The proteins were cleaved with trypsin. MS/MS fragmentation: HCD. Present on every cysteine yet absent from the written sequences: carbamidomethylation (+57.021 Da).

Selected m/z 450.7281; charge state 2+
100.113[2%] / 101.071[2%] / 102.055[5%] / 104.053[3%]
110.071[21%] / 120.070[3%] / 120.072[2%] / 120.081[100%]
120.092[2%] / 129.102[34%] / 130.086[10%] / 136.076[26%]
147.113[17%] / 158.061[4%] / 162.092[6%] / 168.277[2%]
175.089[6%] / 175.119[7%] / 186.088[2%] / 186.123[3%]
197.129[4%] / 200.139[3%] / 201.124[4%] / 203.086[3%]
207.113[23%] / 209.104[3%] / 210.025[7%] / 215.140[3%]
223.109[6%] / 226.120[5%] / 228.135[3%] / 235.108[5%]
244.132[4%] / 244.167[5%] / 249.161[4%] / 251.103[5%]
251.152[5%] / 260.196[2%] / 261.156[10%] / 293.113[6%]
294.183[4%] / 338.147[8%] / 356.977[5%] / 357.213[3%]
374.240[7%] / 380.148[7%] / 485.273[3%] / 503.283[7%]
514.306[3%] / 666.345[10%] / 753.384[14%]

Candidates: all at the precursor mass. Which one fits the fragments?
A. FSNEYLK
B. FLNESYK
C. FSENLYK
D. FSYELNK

Candidate D, FSYELNK.

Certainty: 99%
Peak annotations:
| m/z | ion |
|---|---|
| 102.055 | immonium E |
| 120.081 | immonium F |
| 129.102 | y1-H2O |
| 130.086 | y1-NH3 |
| 136.076 | immonium Y |
| 147.113 | y1 |
| 200.139 | LN-CO internal |
| 207.113 | a2 |
| 223.109 | SY-CO internal |
| 228.135 | LN internal |
| 235.108 | b2 |
| 244.132 | y2-NH3 |
| 251.103 | SY internal |
| 261.156 | y2 |
| 293.113 | YE internal |
| 357.213 | y3-NH3 |
| 374.240 | y3 |
| 380.148 | SYE internal |
| 485.273 | y4-H2O |
| 503.283 | y4 |
| 666.345 | y5 |
| 753.384 | y6 |